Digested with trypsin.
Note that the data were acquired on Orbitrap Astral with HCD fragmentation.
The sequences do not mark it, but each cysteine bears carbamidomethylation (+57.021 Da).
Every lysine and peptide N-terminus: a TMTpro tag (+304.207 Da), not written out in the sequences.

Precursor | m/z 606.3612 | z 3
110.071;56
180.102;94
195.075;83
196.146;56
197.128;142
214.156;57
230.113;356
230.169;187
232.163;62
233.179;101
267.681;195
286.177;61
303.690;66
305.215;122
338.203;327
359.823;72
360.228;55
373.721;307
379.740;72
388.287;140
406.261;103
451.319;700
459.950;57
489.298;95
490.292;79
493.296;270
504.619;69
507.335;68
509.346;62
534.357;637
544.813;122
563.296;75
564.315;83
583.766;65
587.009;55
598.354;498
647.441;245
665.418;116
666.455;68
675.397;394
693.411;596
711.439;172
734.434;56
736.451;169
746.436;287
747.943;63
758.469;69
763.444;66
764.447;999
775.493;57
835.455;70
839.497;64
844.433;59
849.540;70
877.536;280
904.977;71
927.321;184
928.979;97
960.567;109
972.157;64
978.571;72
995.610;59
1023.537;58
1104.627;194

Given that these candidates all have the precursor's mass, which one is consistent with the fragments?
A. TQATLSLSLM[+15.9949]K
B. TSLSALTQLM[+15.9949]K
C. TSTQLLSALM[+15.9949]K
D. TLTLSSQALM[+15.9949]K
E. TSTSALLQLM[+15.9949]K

B = TSLSALTQLM[+15.9949]K.

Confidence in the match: confident
Peak annotations: 230.11 (internal TQ) | 286.18 (internal ALT) | 305.22 (whole tag) | 406.26 (b1) | 451.32 (y1) | 493.30 (b2) | 534.36 (y2-CH4SO) | 598.35 (y2) | 647.44 (y3-CH4SO) | 665.42 (a4) | 675.40 (b4-H2O) | 693.41 (b4) | 711.44 (y3) | 736.45 (a5) | 746.44 (b5-H2O) | 764.45 (b5) | 839.50 (y4) | 849.54 (a6) | 877.54 (b6) | 960.57 (b7-H2O) | 978.57 (b7)